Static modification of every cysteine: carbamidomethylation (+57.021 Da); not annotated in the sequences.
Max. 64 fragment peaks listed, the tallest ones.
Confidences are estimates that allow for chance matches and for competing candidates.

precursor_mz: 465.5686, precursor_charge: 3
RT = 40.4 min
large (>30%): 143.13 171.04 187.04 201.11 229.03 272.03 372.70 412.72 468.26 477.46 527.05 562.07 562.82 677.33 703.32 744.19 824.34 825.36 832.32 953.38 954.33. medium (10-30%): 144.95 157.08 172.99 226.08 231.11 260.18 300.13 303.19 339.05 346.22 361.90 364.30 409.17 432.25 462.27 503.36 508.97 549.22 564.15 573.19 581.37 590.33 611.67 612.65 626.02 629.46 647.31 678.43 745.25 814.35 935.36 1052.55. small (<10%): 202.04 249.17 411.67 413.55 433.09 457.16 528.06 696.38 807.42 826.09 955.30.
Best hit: GDVAVEFSSAERK
Assignment confidence: secure, 99%
Mods: none
Chemical formula: C59H95N17O22
Matched intensity: 45%
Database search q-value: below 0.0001
From protein: Copper amine oxidase domain protein (HMPREF0389_01546, D6GTV7)
Residues: 245-257
Protein's organism: Filifactor alocis
Neutral mass: 1393.684 Da
Order taken from the database: G1-D2, R12-K13
Labelled peaks: 303.19 -> y2, 432.25 -> y3, 503.36 -> y4, 590.33 -> y5, 677.33 -> y6, 339.05 -> y6(2+), 824.34 -> y7, 412.72 -> y7(2+), 953.38 -> y8, 477.46 -> y8(2+), 1052.55 -> y9, 527.05 -> y9(2+), 562.07 -> y10(2+), 611.67 -> y11(2+), 172.99 -> b2, 272.03 -> b3, 573.19 -> y5-17, 144.95 -> a2, 935.36 -> y8-18 or a10, 678.43 -> y6 13C, 825.36 -> y7 13C, 954.33 -> y8 13C

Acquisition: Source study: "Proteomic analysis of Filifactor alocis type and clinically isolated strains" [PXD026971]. Taxon: Filifactor alocis. Conditions of this sample: material: cells; medium: fastidious anaerobe agar; time: 3 days; extract: tryptic digest (PreOmics iST). Proteolysis: trypsin. The measurements used Orbitrap Fusion as the mass spectrometer and HCD for fragmentation. Fragment masses are of low resolution, good to about 0.5 m/z.